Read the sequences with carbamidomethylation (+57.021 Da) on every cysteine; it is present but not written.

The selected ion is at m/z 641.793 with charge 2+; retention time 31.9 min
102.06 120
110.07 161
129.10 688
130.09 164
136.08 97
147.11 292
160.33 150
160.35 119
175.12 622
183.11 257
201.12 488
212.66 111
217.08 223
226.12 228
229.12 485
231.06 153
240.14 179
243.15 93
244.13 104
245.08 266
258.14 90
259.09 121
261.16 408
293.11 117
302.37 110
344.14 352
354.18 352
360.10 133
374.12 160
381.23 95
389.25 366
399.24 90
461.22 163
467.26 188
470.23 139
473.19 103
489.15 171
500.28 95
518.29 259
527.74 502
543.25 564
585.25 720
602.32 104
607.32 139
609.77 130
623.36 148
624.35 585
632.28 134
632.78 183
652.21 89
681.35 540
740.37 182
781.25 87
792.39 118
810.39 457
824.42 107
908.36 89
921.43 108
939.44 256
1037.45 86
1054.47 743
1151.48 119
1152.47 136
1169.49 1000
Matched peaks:
y1: 147.11
y2: 261.16
y3: 389.25
y4: 518.29
y5: 681.35
y6: 810.39
y7: 939.44
y7^2: 470.23
y8: 1054.47
y8^2: 527.74
y9: 1169.49
y9^2: 585.25
b2: 229.12
b3: 344.14
b4: 473.19
y1-18: 129.10
y1-17: 130.09
y2-18: 243.15
y2-17: 244.13
y4-18: 500.28
y6-18: 792.39
y7-18: 921.43
y7-18^2: 461.22
y9-18: 1151.48
y9-17: 1152.47
a2: 201.12
prec-18^2: 632.78
int. DE-28: 217.08
int. DD: 231.06
int. EK-18: 240.14
int. DE: 245.08
int. EK: 258.14
int. EE: 259.09
int. EY: 293.11
int. DDE: 360.10
int. DEE: 374.12
int. DDEE: 489.15
imm(E): 102.06
imm(Y): 136.08
Likeliest peptide: IDDEEYEKNK
Estimated probability: 99%
Could also be: none in contention

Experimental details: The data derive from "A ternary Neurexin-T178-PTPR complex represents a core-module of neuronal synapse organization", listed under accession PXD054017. Organisms in this study: Mus musculus and Rattus norvegicus. Sample conditions: material: brain membrane fraction; treatment: none (input membranes); method: Q Exactive HF-X, HCD top25. Cleaved with trypsin. For these spectra the fragmentation method was HCD.